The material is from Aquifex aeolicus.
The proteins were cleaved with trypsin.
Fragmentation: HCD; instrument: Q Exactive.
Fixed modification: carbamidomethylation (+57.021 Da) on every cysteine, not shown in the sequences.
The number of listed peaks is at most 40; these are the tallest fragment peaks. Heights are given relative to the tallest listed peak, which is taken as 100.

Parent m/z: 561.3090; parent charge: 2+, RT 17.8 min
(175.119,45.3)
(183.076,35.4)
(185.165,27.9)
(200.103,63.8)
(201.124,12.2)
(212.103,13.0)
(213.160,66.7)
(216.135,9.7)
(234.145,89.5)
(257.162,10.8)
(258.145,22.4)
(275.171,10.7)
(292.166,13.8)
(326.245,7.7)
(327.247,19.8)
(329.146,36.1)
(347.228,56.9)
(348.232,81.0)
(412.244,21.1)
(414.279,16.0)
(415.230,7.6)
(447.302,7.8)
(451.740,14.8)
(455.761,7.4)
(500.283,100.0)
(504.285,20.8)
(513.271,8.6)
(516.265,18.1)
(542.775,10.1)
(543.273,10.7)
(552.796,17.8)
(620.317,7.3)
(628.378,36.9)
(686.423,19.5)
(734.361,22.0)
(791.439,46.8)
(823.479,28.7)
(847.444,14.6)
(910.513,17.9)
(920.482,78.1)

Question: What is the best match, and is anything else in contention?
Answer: NPSHNLAIQK (firm, 99%)

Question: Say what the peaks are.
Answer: y7 (823.479), y2-NH3 (258.145), b7 (734.361), y7(2+) (412.244), y9(2+) (504.285), y6 (686.423), y8 (910.513), precursor-NH3(2+) (552.796), b8 (847.444), b2 (212.103), y2-H2O (257.162), y2 (275.171), y8(2+) (455.761)
Probable second peptide in the scan: AQEYKPIDR (2+), giving y1 (175.119), b2 (200.103), b3 (329.146), y4 (500.283), y5 (628.378), y6 (791.439), y7 (920.482)